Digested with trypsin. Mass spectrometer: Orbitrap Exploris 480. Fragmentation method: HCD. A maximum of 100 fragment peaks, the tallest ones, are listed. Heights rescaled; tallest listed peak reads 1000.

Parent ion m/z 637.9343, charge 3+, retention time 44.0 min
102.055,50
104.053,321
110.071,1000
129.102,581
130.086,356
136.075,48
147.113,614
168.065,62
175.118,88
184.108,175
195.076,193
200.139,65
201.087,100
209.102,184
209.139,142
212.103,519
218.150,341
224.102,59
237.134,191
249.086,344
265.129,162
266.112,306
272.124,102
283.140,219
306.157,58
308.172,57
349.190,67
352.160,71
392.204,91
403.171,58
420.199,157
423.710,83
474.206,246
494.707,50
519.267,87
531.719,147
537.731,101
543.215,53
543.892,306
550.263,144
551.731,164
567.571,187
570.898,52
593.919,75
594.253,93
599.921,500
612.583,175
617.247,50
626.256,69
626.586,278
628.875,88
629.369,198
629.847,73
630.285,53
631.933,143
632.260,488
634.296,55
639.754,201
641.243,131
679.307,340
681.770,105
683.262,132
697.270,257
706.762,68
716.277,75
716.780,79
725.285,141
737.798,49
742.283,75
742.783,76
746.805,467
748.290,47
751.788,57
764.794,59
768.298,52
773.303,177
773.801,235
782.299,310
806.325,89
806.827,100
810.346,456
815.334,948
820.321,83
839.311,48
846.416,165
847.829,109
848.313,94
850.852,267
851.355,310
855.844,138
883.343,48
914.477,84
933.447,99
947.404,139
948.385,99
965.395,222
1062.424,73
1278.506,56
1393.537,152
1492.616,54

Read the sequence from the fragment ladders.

The precursor at m/z 637.9343 with charge 3+ has a neutral mass of 1910.781 Da.

The y ladder begins at 19.018 (water plus a proton) and is read from the C-terminus:
y1 147.113: +128.095 = K
y2 218.150: +71.037 = A
y3 349.190: +131.040 = M
y5 550.263: +201.073 = a gap that may be N + S (this step gives no order)
y6 679.307: +129.044 = E
y7 810.346: +131.039 = M
y8 947.404: +137.058 = H
y9 1062.424: +115.020 = D
y11 1278.506: +216.082 = a gap that may be D + T, or E + S (this step gives no order)
y12 1393.537: +115.031 = D
End of the y ladder to MH+: 518.25 = an open gap

The b-ion series, read from the N-terminus, with a start of 1.007 (one proton):
b2 212.103: +211.096 = a gap that may be N + P (this step gives no order)
b3 283.140: +71.037 = A
b4 420.199: +137.059 = H
b5 519.267: +99.068 = V
b6 634.296: +115.029 = D
b(n) 965.395: +331.099 = an open gap

Together the steps give [gap 211.096]AHVD[gap 216.082]DHME[gap 201.073]MAK, with each open stretch written as its mass.

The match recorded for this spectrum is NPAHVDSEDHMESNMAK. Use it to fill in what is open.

211.096: NP, 211.096 by calculation
216.082: SE, 216.075 by calculation
201.073: SN, 201.075 by calculation
Its calculated mass is 1910.789 Da, and the precursor gives 1910.781.

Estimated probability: 0.99
Explained peaks: immonium E (102.055) | immonium M (104.053) | immonium H (110.071) | y1-H2O (129.102) | y1-NH3 (130.086) | y1 (147.113) | a2 (184.108) | b2-NH3 (195.076) | y2-H2O (200.139) | int(AH) (209.102) | int(HV-CO) (209.139) | b2 (212.103) | y2 (218.150) | int(HV) (237.134) | b3-H2O (265.129) | b3-NH3 (266.112) | b3 (283.140) | int(PAH) (306.157) | int(AHV) (308.172) | y3 (349.190) | b7-H2O²⁺ (352.160) | a4 (392.204) | b4-NH3 (403.171) | b4 (420.199) | y8²⁺ (474.206) | b5 (519.267) | y9²⁺ (531.719) | b10-NH3²⁺ (543.215) | y14³⁺ (543.892) | y5 (550.263) | b10²⁺ (551.731) | y15³⁺ (567.571) | y16³⁺ (599.921) | b11²⁺ (617.247) | p-H2O³⁺ (631.933) | p-NH3³⁺ (632.260) | b6 (634.296) | y11²⁺ (639.754) | y6 (679.307) | b12²⁺ (681.770) | y12²⁺ (697.270) | b13-H2O²⁺ (716.277) | b13-NH3²⁺ (716.780) | b13²⁺ (725.285) | y13-H2O²⁺ (737.798) | y13²⁺ (746.805) | b14-H2O²⁺ (773.303) | b14-NH3²⁺ (773.801) | y14-H2O²⁺ (806.325) | y14-NH3²⁺ (806.827) | y7 (810.346) | y14²⁺ (815.334) | b15-NH3²⁺ (839.311) | b15²⁺ (847.829) | y15²⁺ (850.852) | y15²⁺ iso1 (851.355) | b16²⁺ (883.343) | y8 (947.404) | b9 (965.395) | y9 (1062.424) | y11 (1278.506) | y12 (1393.537)